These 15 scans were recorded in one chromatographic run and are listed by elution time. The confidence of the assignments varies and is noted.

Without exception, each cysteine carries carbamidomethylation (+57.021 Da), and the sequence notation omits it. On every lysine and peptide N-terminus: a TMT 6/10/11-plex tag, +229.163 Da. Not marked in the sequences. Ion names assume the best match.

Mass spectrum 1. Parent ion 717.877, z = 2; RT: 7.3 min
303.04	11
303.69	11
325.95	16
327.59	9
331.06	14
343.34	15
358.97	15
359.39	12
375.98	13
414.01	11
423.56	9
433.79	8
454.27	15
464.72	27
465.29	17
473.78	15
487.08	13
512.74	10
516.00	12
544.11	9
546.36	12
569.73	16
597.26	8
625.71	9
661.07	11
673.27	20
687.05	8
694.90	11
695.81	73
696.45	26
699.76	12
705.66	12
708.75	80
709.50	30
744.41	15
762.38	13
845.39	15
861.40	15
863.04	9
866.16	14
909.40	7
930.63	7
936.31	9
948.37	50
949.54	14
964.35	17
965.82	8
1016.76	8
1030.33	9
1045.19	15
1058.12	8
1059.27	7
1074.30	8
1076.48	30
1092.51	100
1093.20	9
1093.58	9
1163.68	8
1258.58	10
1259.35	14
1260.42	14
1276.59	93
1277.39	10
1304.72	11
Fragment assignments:
* 673.27 = y6
* 861.40 = y8
* 948.37 = y9
* 1076.48 = y10
* 487.08 = b2
* 762.38 = b5
* 964.35 = b7
* 1092.51 = b8
* 845.39 = b6-H2O
* 331.06 = a1
* 708.75 = parent-H2O^2
* 949.54 = y9+i
Best match: EQSSTTTQPAR
Match confidence: almost certain, 99%
Next best: n/a
Modifications: only the fixed ones
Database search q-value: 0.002

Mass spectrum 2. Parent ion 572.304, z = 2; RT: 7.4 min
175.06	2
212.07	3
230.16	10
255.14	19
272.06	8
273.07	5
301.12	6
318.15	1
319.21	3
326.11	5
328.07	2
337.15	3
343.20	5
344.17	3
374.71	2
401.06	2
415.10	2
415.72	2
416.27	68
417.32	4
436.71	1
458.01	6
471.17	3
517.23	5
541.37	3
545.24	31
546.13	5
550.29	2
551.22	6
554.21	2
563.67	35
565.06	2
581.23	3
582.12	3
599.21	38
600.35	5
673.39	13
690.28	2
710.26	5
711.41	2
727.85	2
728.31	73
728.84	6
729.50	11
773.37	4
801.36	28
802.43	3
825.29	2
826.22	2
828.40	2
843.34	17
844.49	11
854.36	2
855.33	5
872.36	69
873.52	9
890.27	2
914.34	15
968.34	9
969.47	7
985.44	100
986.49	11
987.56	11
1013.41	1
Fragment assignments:
* 175.06 = y1
* 272.06 = y2
* 343.20 = y3
* 471.17 = y4
* 599.21 = y5
* 728.31 = y6
* 843.34 = y7
* 301.12 = b1
* 416.27 = b2
* 545.24 = b3
* 673.39 = b4
* 801.36 = b5
* 872.36 = b6
* 969.47 = b7
* 255.14 = y2-NH3
* 326.11 = y3-NH3
* 581.23 = y5-H2O
* 710.26 = y6-H2O
* 825.29 = y7-H2O
* 854.36 = b6-H2O
* 855.33 = b6-NH3
* 517.23 = a3
* 773.37 = a5
* 563.67 = parent-H2O^2
* 417.32 = b2+i
* 546.13 = b3+i
* 600.35 = y5+i
* 711.41 = y6-H2O+i
* 802.43 = b5+i
* 844.49 = y7+i
* 873.52 = b6+i
Best match: ADEQQAPR
Match confidence: almost certain, 99%
Next best: n/a
Modifications: only the fixed ones
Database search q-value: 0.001

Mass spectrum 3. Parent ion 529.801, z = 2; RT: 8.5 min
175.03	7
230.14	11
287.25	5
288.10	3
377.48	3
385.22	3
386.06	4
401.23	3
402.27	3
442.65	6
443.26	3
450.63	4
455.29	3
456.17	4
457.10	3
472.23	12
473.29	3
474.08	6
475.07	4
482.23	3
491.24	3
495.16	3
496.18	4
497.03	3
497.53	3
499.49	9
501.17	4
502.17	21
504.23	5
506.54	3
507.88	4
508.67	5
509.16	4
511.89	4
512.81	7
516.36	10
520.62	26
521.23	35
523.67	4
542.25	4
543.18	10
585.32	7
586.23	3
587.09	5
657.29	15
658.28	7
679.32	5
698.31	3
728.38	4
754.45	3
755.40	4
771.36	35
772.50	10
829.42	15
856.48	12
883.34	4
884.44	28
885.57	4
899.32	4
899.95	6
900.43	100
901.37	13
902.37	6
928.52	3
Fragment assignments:
* 175.03 = y1
* 516.36 = y4
* 287.25 = b1
* 401.23 = b2
* 472.23 = b3
* 543.18 = b4
* 657.29 = b5
* 771.36 = b6
* 884.44 = b7
* 385.22 = y3-NH3
* 755.40 = y7-NH3
* 455.29 = b3-NH3
* 856.48 = a7
* 521.23 = parent-H2O^2
* 473.29 = b3+i
* 885.57 = b7+i
Best match: GNAANNLR
Match confidence: almost certain, 99%
Next best: n/a
Modifications: only the fixed ones
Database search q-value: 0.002

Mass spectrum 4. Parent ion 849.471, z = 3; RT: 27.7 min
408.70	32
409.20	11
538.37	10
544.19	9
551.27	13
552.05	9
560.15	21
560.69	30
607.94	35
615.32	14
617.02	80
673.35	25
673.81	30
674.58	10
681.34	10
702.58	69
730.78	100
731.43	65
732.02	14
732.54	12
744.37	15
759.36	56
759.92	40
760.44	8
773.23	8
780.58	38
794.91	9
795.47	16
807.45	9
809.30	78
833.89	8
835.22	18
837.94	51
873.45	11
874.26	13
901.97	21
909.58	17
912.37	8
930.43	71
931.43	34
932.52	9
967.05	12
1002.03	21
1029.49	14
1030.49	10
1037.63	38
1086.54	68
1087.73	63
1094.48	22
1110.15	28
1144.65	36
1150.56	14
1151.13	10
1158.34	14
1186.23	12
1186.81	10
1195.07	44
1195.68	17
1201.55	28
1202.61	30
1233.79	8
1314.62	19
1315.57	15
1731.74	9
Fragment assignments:
* 615.32 = y6
* 744.37 = y7
* 873.45 = y8
* 930.43 = y9
* 1029.49 = y10
* 1086.54 = y11
* 1201.55 = y12
* 1314.62 = y13
* 408.70 = b3^2
* 560.69 = b6^2
* 617.02 = b7^2
* 730.78 = b9^2
* 759.36 = b10^2
* 809.30 = b11^2
* 837.94 = b12^2
* 901.97 = b13^2
* 1002.03 = b15^2
* 1037.63 = b16^2
* 1094.48 = b17^2
* 1158.34 = b18^2
* 1186.81 = b19^2
* 912.37 = y9-H2O
* 544.19 = y5 or y11^2
* 673.35 = b8^2 or a2
* 931.43 = y9+i
* 1030.49 = y10+i
* 1315.57 = y13+i
Best match: NKDTTTIIDGVGEEAAIQGR
Match confidence: almost certain, 99%
Next best: n/a
Modifications: only the fixed ones
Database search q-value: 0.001

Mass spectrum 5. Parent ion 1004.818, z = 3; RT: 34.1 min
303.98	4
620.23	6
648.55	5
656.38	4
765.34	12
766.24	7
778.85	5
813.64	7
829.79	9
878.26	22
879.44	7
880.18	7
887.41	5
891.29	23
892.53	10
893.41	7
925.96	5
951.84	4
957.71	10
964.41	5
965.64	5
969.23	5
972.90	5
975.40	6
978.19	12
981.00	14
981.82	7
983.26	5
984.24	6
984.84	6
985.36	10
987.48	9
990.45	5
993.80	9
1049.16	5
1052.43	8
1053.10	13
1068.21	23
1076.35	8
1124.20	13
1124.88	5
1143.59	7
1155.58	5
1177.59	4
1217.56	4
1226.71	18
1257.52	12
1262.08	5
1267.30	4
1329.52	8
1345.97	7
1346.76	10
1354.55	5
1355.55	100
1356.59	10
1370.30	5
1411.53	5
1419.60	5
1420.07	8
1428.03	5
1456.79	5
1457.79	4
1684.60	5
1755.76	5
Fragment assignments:
* 303.98 = y2
* 765.34 = y7
* 878.26 = y8
* 1329.52 = y12
* 829.79 = y15^2
* 887.41 = y16^2
* 891.29 = b6
* 1076.35 = b8
* 1354.55 = b10
* 1068.21 = b17^2
* 1124.20 = b18^2
* 1226.71 = b20^2
* 1262.08 = b21^2
* 1355.55 = b23^2
* 1419.60 = b24^2
* 1052.43 = y19-H2O^2
* 1217.56 = b20-H2O^2
* 1345.97 = b23-H2O^2
* 766.24 = y7+i
* 879.44 = y8+i
Best match: AYALQDQGYDTVEAN[Deamidated]HQLGFAADER
Match confidence: less likely, 15%
Next best: AYALQDQ[Deamidated]GYDTVEANHQLGFAADER (less likely, 5%); AYALQDQGYDTVEANHQ[Deamidated]LGFAADER (less likely, 5%); something unlisted (more likely than not, 75%)
Positional isomers that this scan does not fully resolve.

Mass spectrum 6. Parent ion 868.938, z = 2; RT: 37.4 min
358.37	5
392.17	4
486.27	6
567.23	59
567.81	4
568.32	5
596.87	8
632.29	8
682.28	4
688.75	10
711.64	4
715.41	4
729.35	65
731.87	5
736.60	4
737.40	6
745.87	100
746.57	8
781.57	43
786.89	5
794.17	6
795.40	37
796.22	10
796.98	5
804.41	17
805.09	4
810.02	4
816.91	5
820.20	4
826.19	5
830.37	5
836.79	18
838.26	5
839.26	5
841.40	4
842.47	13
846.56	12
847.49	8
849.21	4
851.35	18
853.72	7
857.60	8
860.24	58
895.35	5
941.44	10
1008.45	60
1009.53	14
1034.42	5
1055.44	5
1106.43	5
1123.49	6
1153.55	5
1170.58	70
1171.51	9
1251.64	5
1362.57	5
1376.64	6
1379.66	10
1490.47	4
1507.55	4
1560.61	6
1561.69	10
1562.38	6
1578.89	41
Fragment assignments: none
Best match: not identified

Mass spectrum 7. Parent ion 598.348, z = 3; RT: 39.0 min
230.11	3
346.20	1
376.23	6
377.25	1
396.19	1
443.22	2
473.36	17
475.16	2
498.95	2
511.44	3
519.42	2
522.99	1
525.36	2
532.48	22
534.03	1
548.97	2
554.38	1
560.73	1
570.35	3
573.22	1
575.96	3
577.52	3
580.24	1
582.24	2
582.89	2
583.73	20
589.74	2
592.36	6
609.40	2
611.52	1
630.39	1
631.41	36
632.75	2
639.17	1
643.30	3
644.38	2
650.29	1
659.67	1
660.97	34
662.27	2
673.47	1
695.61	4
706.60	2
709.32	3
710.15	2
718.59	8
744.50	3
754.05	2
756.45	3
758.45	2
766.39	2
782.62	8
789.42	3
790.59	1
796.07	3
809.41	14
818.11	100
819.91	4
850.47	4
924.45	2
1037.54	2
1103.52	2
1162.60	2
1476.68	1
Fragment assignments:
* 376.23 = y1
* 532.48 = y3
* 924.45 = y7
* 575.96 = y9^2
* 660.97 = y11^2
* 718.59 = y12^2
* 473.36 = b3
* 643.30 = b5
* 756.45 = b6
* 631.41 = b11^2
* 850.47 = y6-NH3
* 592.36 = parent-H2O^3
* 377.25 = y1+i
Best match: GADVALIGTPDGVK with a sodium ion in place of a proton (+21.982 Da) (unlocalised)
Match confidence: highly likely, 90%
Next best: n/a

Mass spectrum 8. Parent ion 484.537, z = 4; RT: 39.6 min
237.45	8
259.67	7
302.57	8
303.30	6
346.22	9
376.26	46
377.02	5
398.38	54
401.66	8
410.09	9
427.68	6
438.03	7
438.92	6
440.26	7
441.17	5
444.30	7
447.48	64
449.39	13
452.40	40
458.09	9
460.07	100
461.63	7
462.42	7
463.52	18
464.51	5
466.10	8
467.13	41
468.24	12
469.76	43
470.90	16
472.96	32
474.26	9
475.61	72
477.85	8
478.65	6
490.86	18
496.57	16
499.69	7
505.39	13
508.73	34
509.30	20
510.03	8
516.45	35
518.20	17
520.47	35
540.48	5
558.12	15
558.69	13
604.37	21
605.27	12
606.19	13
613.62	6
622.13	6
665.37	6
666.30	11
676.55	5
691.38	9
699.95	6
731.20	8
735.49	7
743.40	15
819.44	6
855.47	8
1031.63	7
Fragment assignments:
* 376.26 = y1
* 447.48 = y2
* 518.20 = y3
* 259.67 = y3^2
* 452.40 = y7^2
* 508.73 = y8^2
* 558.69 = y9^2
* 666.30 = y11^2
* 505.39 = b3
* 604.37 = b4
* 691.38 = b5
* 819.44 = b6
* 460.07 = b7^2
* 1031.63 = b8
* 516.45 = b8^2
* 665.37 = b11^2
* 699.95 = b12-H2O^2
* 735.49 = b13-H2O^2
Best match: GAFVSQVLPNSSAAK via the M+1 peak
Match confidence: almost certain, 98%
Next best: n/a
Modifications: only the fixed ones
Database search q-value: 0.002

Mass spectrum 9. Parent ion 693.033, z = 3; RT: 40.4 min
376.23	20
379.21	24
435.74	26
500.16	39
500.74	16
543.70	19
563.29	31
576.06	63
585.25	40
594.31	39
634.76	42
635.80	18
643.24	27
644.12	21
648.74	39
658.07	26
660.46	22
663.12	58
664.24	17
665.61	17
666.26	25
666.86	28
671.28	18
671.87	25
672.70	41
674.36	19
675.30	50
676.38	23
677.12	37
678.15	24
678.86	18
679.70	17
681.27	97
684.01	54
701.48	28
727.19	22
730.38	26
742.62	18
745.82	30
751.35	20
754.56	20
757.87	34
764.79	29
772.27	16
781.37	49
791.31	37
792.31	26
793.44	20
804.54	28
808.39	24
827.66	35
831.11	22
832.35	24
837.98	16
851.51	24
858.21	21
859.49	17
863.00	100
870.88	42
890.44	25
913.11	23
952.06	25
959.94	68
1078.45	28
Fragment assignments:
* 563.29 = y5
* 791.31 = y7
* 890.44 = y8
* 1078.45 = y10
* 742.62 = y13^2
* 379.21 = b5^2
* 435.74 = b6^2
* 543.70 = b8^2
* 701.48 = b11^2
* 757.87 = b12^2
* 858.21 = b14^2
* 952.06 = b16^2
* 594.31 = b4 or b9^2
Best match: AVGHYLESTVDIAESTR
Match confidence: almost certain, 99%
Next best: n/a
Modifications: only the fixed ones
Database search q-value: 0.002

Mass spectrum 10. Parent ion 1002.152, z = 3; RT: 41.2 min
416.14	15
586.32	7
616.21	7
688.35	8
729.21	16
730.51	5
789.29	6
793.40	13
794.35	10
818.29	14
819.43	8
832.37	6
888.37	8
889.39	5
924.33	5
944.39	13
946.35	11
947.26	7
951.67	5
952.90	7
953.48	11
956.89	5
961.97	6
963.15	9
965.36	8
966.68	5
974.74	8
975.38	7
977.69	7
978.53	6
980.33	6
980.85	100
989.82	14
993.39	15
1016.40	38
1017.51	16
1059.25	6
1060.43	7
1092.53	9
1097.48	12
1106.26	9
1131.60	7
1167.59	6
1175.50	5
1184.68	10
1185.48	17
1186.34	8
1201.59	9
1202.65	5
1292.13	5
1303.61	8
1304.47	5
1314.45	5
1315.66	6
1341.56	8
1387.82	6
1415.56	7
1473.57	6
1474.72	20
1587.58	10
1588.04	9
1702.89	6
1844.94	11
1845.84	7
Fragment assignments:
* 793.40 = y6
* 1175.50 = y10
* 1303.61 = y12
* 946.35 = y17^2
* 789.29 = b5
* 888.37 = b6
* 1016.40 = b7
* 1341.56 = b10
* 1106.26 = b19^2
* 1097.48 = b19-H2O^2 or b19-NH3^2
* 1304.47 = y12+i
Best match: QGCTIVQPLDMEVGAGTSHPM[Oxidation]TCLR via the M+1 peak
Match confidence: about even, 50%
Next best: something unlisted (about even, 50%)

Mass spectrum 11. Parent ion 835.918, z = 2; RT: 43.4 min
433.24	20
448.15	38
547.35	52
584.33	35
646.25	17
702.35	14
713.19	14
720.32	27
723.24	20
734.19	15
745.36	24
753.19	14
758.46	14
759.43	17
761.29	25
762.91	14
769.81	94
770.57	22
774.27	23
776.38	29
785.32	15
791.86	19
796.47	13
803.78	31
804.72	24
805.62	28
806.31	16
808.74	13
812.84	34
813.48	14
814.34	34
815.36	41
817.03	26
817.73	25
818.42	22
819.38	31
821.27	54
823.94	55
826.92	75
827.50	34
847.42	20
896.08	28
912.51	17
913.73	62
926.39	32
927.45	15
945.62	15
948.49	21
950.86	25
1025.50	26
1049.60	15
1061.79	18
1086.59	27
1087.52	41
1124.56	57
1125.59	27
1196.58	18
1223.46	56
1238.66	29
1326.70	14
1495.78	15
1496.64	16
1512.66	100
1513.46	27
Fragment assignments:
* 448.15 = y4
* 926.39 = y8
* 1025.50 = y9
* 1124.56 = y10
* 1326.70 = y12
* 547.35 = b3
* 646.25 = b4
* 745.36 = b5
* 1223.46 = b9
* 1496.64 = b12
* 814.34 = b6-H2O
* 826.92 = parent-H2O^2
* 1125.59 = y10+i
Best match: DSDVVSIYDAAMR
Match confidence: almost certain, 99%
Next best: n/a
Modifications: only the fixed ones
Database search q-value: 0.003

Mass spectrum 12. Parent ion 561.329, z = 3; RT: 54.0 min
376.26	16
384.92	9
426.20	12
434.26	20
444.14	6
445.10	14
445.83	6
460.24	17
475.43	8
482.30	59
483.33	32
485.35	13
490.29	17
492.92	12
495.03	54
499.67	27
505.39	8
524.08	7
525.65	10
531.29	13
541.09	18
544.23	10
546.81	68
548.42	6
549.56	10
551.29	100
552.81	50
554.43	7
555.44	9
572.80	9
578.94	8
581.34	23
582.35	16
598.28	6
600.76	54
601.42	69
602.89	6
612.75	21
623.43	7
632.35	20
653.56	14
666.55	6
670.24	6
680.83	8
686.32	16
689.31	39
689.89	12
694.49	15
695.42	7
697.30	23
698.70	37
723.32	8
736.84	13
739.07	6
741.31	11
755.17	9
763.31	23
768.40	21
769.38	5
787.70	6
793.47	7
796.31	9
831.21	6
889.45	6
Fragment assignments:
* 482.30 = y4
* 581.34 = y5
* 694.49 = y6
* 793.47 = y7
* 546.81 = y10^2
* 475.43 = b3
* 889.45 = b7
* 495.03 = b8^2
* 551.29 = b9^2
* 600.76 = b10^2
* 555.44 = parent-H2O^3
* 695.42 = y6+i
Best match: SGTDEAVVLVPPIR
Match confidence: highly likely, 85%
Next best: something unlisted (less likely, 15%)
Modifications: only the fixed ones
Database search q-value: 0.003

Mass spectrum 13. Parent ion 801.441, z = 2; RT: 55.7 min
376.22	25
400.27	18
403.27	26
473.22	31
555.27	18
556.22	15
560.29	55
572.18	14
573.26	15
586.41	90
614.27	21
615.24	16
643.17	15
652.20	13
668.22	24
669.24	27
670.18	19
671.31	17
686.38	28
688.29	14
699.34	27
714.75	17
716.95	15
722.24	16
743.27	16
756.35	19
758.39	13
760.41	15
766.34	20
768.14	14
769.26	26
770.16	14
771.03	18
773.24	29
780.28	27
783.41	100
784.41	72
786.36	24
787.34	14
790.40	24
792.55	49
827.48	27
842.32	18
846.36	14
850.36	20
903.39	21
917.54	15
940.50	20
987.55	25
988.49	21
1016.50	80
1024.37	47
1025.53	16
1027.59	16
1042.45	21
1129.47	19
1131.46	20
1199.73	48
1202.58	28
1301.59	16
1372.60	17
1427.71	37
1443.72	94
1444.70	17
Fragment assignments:
* 403.27 = y3
* 846.36 = y8
* 903.39 = y9
* 1016.50 = y10
* 1131.46 = y11
* 1202.58 = y12
* 1301.59 = y13
* 400.27 = b2
* 586.41 = b4
* 699.34 = b5
* 756.35 = b6
* 827.48 = b7
* 940.50 = b8
* 1027.59 = b9
* 1199.73 = b11
* 1427.71 = b13
* 758.39 = y7-NH3
* 792.55 = parent-H2O^2
Best match: AVADLGALSGDLDR
Match confidence: almost certain, 99%
Next best: n/a
Modifications: only the fixed ones
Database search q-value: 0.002

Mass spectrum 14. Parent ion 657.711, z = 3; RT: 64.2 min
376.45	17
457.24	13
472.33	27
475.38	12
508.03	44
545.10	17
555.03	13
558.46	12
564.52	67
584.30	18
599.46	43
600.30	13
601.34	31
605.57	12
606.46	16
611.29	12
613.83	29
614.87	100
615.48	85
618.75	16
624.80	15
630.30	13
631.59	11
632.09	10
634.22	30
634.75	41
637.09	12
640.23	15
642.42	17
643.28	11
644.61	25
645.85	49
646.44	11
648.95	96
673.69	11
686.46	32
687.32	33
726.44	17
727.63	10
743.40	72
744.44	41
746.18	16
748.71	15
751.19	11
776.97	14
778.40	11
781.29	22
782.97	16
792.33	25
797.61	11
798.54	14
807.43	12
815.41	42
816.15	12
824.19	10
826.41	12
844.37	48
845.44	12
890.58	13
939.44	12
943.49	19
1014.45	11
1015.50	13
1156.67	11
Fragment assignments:
* 599.46 = y5
* 743.40 = y7
* 844.37 = y8
* 807.43 = y17^2
* 457.24 = b3
* 943.49 = b9
* 472.33 = b9^2
* 1014.45 = b10
* 508.03 = b10^2
* 564.52 = b11^2
* 614.87 = b12^2
* 687.32 = b14^2
* 611.29 = b5-H2O
* 686.46 = y6 or b6
* 726.44 = y7-NH3 or b15-H2O^2
* 600.30 = y5+i
* 744.44 = y7+i
* 845.44 = y8+i
Best match: AGVN[Deamidated]GGSGIALTGSPITLR
Match confidence: more likely than not, 70%
Next best: something unlisted (less likely, 30%)

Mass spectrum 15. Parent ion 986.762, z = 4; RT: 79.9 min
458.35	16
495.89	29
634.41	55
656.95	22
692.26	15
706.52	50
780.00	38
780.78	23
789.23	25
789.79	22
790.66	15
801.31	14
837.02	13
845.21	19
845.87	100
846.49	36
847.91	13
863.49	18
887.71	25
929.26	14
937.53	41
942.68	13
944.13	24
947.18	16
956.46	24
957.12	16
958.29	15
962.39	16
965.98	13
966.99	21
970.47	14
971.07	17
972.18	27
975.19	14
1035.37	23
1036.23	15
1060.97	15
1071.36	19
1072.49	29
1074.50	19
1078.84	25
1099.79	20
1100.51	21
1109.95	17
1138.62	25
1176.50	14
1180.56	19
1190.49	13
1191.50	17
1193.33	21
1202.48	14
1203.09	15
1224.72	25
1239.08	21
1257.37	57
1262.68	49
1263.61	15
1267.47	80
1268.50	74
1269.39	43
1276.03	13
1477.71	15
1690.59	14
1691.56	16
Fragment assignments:
* 495.89 = y6^2
* 1176.50 = y8
* 863.49 = y13^2
* 956.46 = y15^2
* 1035.37 = y17^2
* 1193.33 = y19^2
* 1191.50 = y28^3
* 458.35 = b5^2
* 656.95 = b9^2
* 706.52 = b10^2
* 780.00 = b11^2
* 937.53 = b13^2
* 1109.95 = b17^2
* 1203.09 = b19^2
* 1477.71 = b24^2
* 1257.37 = b29^3
* 1100.51 = y18^2 or b17-H2O^2
Best match: AAGEKPENGVFWESAGEGEYTVADITKEDR via the M+1 peak
Match confidence: highly likely, 85%
Next best: AAGEKPEN[Deamidated]GVFWESAGEGEYTVADITKEDR (less likely, 5%)
A deamidated peptide is hard to tell from a heavier isotope of the unmodified one.
Modifications: only the fixed ones
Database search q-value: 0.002

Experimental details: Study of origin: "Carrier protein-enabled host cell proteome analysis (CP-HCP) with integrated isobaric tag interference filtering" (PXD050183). Sample: Escherichia coli. Recorded for this sample: strain: DH5-alpha; material: cell lysate digest; medium: LB broth. Protease for the digest: trypsin. Spectra from Orbitrap Fusion, fragmentation method CID. Fragments were measured at unit resolution, so match them within 0.5 m/z.